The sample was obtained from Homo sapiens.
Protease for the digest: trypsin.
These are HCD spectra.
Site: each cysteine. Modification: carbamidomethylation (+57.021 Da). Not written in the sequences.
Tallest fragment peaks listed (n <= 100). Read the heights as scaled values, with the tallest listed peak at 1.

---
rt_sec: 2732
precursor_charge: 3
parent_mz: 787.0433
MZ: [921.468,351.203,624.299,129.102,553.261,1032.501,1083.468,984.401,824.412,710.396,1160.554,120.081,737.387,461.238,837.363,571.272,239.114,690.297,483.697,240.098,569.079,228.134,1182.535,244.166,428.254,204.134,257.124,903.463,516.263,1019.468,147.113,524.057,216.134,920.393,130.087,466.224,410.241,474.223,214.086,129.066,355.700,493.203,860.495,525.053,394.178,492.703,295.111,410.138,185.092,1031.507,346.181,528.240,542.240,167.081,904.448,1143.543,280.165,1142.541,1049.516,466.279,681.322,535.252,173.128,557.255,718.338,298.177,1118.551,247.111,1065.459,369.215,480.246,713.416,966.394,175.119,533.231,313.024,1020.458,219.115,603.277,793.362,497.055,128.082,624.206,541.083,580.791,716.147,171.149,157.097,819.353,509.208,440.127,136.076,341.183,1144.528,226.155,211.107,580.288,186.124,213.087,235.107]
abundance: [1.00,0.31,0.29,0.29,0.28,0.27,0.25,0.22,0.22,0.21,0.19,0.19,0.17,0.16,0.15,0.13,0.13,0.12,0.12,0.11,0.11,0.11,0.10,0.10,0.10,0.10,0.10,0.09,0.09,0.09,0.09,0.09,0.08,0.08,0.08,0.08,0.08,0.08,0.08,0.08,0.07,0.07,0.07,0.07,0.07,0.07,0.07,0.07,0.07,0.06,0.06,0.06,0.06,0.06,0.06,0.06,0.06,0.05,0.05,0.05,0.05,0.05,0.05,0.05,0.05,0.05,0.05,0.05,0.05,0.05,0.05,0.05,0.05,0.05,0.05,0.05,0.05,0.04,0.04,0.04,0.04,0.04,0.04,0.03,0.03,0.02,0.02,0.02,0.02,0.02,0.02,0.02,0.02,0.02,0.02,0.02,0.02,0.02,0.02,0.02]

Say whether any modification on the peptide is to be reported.
Reportable modification: yes; oxidation on M8.

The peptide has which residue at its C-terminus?
Lysine (K).

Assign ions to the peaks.
147.113 y1 | 204.134 y2 | 351.203 y3 | 553.261 y5 | 624.299 y6 | 737.387 y7 | 824.412 y8 | 921.468 y9 | 461.238 y9++ | 216.134 b2 | 474.223 b4 | 690.297 b6 | 837.363 b7 | 984.401 b8 | 492.703 b8++ | 1083.468 b9 | 542.240 b9++ | 1182.535 b10 | 129.102 y1-H2O | 130.087 y1-NH3 | 186.124 y2-H2O | 535.252 y5-H2O | 903.463 y9-H2O | 904.448 y9-NH3 | 1031.507 y10-H2O | 1032.501 y10-NH3 | 516.263 y10-H2O++ | 1160.554 y11-NH3 | 580.288 y11-H2O++ | 557.255 b5-H2O | 819.353 b7-H2O | 966.394 b8-H2O | 483.697 b8-H2O++ | 1019.468 b9-CH4SO | 1065.459 b9-H2O | 533.231 b9-H2O++ | 157.097 int(PS-CO) | 167.081 int(PS-H2O) | 185.092 int(PS) | 219.115 int(M(ox)V-CO) | 228.134 int(VQ) | 247.111 int(M(ox)V) | 257.124 int(QQ) | 280.165 int(PSL-H2O) | 295.111 int(FM(ox)) | 298.177 int(PSL) | 346.181 int(M(ox)VV) | 369.215 int(PSLA) | 394.178 int(FM(ox)V) | 410.138 int(DFM(ox)) | 509.208 int(DFM(ox)V) | 571.272 int(PSLASD) | 120.081 immonium F | 493.203 b8++ iso1 | 580.791 y11-H2O++ iso1

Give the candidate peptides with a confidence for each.
SKEETDFM(ox)VVQQPSLASDFGK, near certain